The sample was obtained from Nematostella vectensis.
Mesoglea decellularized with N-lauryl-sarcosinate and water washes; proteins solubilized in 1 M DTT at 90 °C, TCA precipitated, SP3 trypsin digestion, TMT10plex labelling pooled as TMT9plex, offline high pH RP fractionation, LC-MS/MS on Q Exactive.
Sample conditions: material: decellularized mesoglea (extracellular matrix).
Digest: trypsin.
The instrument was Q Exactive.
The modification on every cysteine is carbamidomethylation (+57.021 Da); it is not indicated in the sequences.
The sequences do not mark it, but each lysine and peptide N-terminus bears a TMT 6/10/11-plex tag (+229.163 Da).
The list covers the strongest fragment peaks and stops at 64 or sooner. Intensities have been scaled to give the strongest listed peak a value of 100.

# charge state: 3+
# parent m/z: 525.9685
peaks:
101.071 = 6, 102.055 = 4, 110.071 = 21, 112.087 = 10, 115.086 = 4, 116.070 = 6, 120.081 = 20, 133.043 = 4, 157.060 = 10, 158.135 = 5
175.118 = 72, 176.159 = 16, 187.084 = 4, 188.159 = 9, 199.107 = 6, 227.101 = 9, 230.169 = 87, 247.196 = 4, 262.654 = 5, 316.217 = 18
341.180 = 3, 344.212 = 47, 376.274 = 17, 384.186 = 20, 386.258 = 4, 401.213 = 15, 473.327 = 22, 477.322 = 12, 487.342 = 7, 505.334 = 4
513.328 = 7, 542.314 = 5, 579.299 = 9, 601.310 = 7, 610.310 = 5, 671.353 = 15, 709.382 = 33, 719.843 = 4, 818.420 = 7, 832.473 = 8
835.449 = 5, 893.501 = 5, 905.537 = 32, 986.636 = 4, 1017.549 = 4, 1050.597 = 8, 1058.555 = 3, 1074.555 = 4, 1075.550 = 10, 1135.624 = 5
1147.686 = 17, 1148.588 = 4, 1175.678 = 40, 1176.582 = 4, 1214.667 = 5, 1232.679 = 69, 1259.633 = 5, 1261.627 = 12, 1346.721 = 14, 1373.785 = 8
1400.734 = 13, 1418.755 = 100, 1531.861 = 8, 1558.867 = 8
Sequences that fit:
* NPTEFKPER	secure
Calculated mass: 1574.8822 Da | Share of listed intensity explained: 52% | Bonds covered: 7 of 8 | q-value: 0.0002
Annotation: whole tag (230.169), y1+ (175.118), y8+ (1232.679), b1+ (344.212), b6+ (1175.678), y5+ (905.537), y3-NH3+ (384.186), imm F (120.081), a1+ (316.217), a6+ (1147.686), b4+ (671.353), y3+ (401.213), imm R-NH3 (112.087), internal-PTEFK (832.473), b5+ (818.420), y7+ (1135.624), b3+ (542.314), y8-H2O+ (1214.667), y6-NH3+ (1017.549), imm E (102.055)